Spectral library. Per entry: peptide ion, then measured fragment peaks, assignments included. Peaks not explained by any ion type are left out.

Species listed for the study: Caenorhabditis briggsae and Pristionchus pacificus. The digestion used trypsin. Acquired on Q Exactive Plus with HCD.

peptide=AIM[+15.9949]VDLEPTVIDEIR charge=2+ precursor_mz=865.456
peak 175.12 10 = y(1) | peak 288.20 6 = y(2) | peak 417.25 5 = y(3)
peak 431.23 7 = b(4) | peak 532.27 7 = y(4) | peak 546.26 20 = b(5)
peak 631.35 4 = a(6) | peak 645.36 9 = y(5) | peak 659.34 8 = b(6)
peak 724.39 4 = b(7)-CH4SO | peak 788.39 10 = b(7) | peak 942.53 100 = y(8)
peak 1053.55 5 = y(9)-H2O | peak 1071.57 41 = y(9) | peak 1184.66 19 = y(10)
peak 1299.68 36 = y(11)
Confidence: confident

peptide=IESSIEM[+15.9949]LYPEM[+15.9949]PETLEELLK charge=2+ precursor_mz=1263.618
peak 243.13 3 = b(2) | peak 277.09 2 = int(EM[+15.9949]) | peak 372.16 3 = int(IEM[+15.9949]-H2O)
peak 373.28 2 = y(3) | peak 390.17 5 = int(IEM[+15.9949]) | peak 399.19 6 = b(4)-H2O
peak 417.20 4 = b(4) | peak 503.25 2 = int(IEM[+15.9949]L) | peak 512.27 3 = b(5)-H2O
peak 530.28 2 = b(5) | peak 553.23 3 = int(EM[+15.9949]LY) | peak 631.37 4 = y(5)
peak 641.31 3 = b(6)-H2O | peak 659.32 6 = b(6) | peak 742.36 3 = b(7)-CH4SO
peak 788.35 6 = b(7)-H2O | peak 806.36 10 = b(7) | peak 845.50 2 = y(7)
peak 891.45 4 = a(8) | peak 901.43 6 = b(8)-H2O | peak 919.45 10 = b(8)
peak 1018.51 5 = b(9)-CH4SO | peak 1054.52 4 = a(9) | peak 1064.50 7 = b(9)-H2O
peak 1071.59 18 = y(9) | peak 1082.51 14 = b(9) | peak 1218.63 6 = y(10)
peak 1231.62 5 = precursor-CH4SO++ | peak 1347.67 2 = y(11) | peak 1380.73 23 = y(12)-CH4SO
peak 1426.73 3 = y(12)-H2O | peak 1444.73 100 = y(12) | peak 1455.64 2 = b(12)
peak 1543.79 6 = y(13)-CH4SO | peak 1607.79 26 = y(13) | peak 1720.87 7 = y(14)
peak 1803.90 2 = y(15)-CH4SO | peak 1867.91 4 = y(15) | peak 1932.96 2 = y(16)-CH4SO
peak 1996.95 5 = y(16)
Confidence: confident

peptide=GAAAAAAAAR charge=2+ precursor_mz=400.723
peak 101.07 55 = a(2) | peak 112.09 10 = imm. R-NH3 | peak 129.07 81 = b(2)
peak 175.12 53 = y(1) | peak 200.10 99 = b(3) | peak 214.12 13 = int(AAA)
peak 243.14 17 = a(4) | peak 246.16 10 = y(2) | peak 271.14 28 = b(4)
peak 317.19 18 = y(3) | peak 342.18 16 = b(5) | peak 388.23 29 = y(4)
peak 392.21 11 = precursor-NH3++ | peak 459.27 68 = y(5) | peak 530.30 100 = y(6)
peak 601.34 52 = y(7) | peak 672.38 21 = y(8)
Confidence: confident

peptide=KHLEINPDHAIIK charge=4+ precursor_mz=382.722
peak 110.07 42 = imm. H | peak 129.10 57 = y(1)-H2O | peak 130.09 41 = y(1)-NH3
peak 147.11 64 = y(1) | peak 187.14 11 = y(3)++ | peak 213.09 12 = int(PD)
peak 215.14 10 = int(LE-CO) | peak 228.13 8 = int(IN) | peak 243.13 7 = int(LE)
peak 246.13 11 = b(4)-NH3++ | peak 249.14 40 = b(2)-NH3 | peak 251.15 9 = int(HL)
peak 254.65 15 = b(4)++ | peak 260.20 23 = y(2) | peak 265.16 18 = y(7)+++
peak 291.19 14 = y(5)++ | peak 322.19 7 = int(HAI) | peak 348.71 7 = y(6)++
peak 362.22 13 = b(3)-NH3 | peak 368.21 11 = b(6)++ | peak 373.28 11 = y(3)
peak 378.47 9 = precursor-NH3++++ | peak 379.25 10 = b(3) | peak 380.19 9 = int(HLE)
peak 388.23 18 = y(7)-H2O++ | peak 397.23 100 = y(7)++ | peak 421.18 12 = int(PDHA)
peak 444.32 15 = y(4) | peak 445.74 14 = y(8)-NH3++ | peak 454.25 22 = y(8)++
peak 491.26 38 = b(4)-NH3 | peak 508.29 20 = b(4) | peak 534.27 19 = b(9)-NH3++
peak 578.30 8 = b(10)++ | peak 581.38 19 = y(5) | peak 604.34 9 = b(5)-NH3
peak 621.37 9 = b(5) | peak 647.35 7 = int(PDHAII) | peak 696.40 14 = y(6)
peak 793.45 12 = y(7)
Confidence: confident

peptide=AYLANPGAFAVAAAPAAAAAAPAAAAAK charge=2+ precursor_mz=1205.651
peak 235.11 8 = b(2) | peak 289.19 3 = y(3) | peak 299.17 5 = int(LAN)
peak 348.19 11 = b(3) | peak 360.22 3 = y(4) | peak 373.19 5 = int(PGAF)
peak 382.21 3 = int(PAAAA) | peak 419.23 6 = b(4) | peak 444.22 11 = int(PGAFA)
peak 453.25 5 = int(PAAAAA) | peak 516.24 6 = b(5)-NH3 | peak 533.27 9 = b(5)
peak 543.29 15 = int(PGAFAV) | peak 599.35 39 = y(7) | peak 687.35 3 = b(7)
peak 741.36 7 = b(8)-NH3 | peak 741.43 4 = y(9) | peak 758.39 13 = b(8)
peak 812.47 7 = y(10) | peak 883.50 6 = y(11) | peak 888.43 10 = b(9)-NH3
peak 905.46 13 = b(9) | peak 939.52 20 = y(23)++ | peak 954.54 4 = y(12)
peak 959.47 8 = b(10)-NH3 | peak 976.50 15 = b(10) | peak 1047.56 4 = a(11)
peak 1058.54 6 = b(11)-NH3 | peak 1075.56 12 = b(11) | peak 1122.63 100 = y(14)
peak 1129.57 3 = b(12)-NH3 | peak 1146.60 8 = b(12) | peak 1193.67 36 = y(15)
peak 1197.14 3 = precursor-NH3++ | peak 1217.64 8 = b(13) | peak 1264.70 32 = y(16)
peak 1271.65 5 = b(14)-NH3 | peak 1288.67 10 = b(14) | peak 1335.74 46 = y(17)
peak 1434.81 20 = y(18) | peak 1505.84 20 = y(19) | peak 1652.91 15 = y(20)
peak 1780.97 3 = y(22) | peak 1878.03 16 = y(23)
Confidence: confident

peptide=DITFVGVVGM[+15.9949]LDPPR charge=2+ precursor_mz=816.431
peak 120.08 21 = imm. F | peak 175.12 12 = y(1) | peak 201.12 21 = a(2)
peak 215.14 4 = int(IT) | peak 221.13 5 = int(TF-CO) | peak 229.12 16 = b(2)
peak 249.12 10 = int(TF) | peak 312.16 32 = b(3)-H2O | peak 330.17 22 = b(3)
peak 369.22 100 = y(3) | peak 405.21 4 = int(TFVG) | peak 449.24 3 = a(4)
peak 459.22 30 = b(4)-H2O | peak 477.23 11 = b(4) | peak 484.25 4 = y(4)
peak 548.30 3 = a(5) | peak 576.30 6 = b(5) | peak 633.32 9 = b(6)
peak 714.39 5 = b(7)-H2O | peak 732.39 7 = b(7) | peak 737.40 8 = y(7)-CH4SO
peak 744.38 3 = y(6) | peak 801.39 24 = y(7) | peak 836.47 10 = y(8)-CH4SO
peak 900.46 25 = y(8) | peak 992.55 19 = y(10)-CH4SO | peak 999.53 6 = y(9)
peak 1056.55 50 = y(10) | peak 1091.62 5 = y(11)-CH4SO | peak 1155.62 16 = y(11)
peak 1403.75 4 = y(13)
Confidence: confident